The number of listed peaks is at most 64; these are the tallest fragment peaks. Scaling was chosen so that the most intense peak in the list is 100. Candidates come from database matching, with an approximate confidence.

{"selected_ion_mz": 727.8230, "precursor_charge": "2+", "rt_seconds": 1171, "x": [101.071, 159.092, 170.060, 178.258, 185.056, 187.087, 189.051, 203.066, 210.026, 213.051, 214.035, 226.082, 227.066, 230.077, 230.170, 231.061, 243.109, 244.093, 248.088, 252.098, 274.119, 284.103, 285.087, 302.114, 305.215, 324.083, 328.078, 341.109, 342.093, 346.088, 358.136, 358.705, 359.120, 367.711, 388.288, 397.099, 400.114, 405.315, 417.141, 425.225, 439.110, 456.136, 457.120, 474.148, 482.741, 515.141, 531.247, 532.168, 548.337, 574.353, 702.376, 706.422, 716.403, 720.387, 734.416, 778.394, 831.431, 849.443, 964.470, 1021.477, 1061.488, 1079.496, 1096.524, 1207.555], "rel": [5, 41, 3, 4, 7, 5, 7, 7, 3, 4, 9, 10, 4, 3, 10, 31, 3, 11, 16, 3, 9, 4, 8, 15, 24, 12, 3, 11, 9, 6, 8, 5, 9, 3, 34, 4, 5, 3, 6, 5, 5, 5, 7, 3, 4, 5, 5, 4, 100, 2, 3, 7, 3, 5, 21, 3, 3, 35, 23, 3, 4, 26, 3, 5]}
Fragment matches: 248.088 is y2, 548.337 is b2, 734.416 is b3, 849.443 is b4, 425.225 is b4++, 964.470 is b5, 482.741 is b5++, 1079.496 is b6, 1207.555 is b7, 230.077 is y2-H2O, 231.061 is y2-NH3, 358.136 is y3-H2O, 359.120 is y3-NH3, 474.148 is y4-NH3, 716.403 is b3-H2O, 831.431 is b4-H2O, 1061.488 is b6-H2O, 531.247 is b6-H2O++, 405.315 is a1, 706.422 is a3, 243.109 is internal QN, 244.093 is internal DQ, 274.119 is internal DW-CO, 302.114 is internal DW, 346.088 is internal DDD, 417.141 is internal DWD, 532.168 is internal DWDD, 101.071 is Imm-Q, 159.092 is Imm-W, 305.215 is whole tag
Matches: {"K[+304.2071]DWDDDQND": "80%"}
Precursor neutral mass: 1453.631 Da

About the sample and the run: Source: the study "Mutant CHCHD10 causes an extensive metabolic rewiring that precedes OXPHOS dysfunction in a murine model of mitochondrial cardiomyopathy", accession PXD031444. The origin of the sample is Mus musculus. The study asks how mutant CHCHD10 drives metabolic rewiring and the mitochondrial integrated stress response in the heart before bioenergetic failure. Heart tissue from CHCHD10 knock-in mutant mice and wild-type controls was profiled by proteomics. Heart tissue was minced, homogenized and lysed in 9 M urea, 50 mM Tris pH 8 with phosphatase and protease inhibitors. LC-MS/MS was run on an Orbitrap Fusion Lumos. Proteins were proteolysed with trypsin. These are HCD spectra acquired on Orbitrap Fusion Lumos.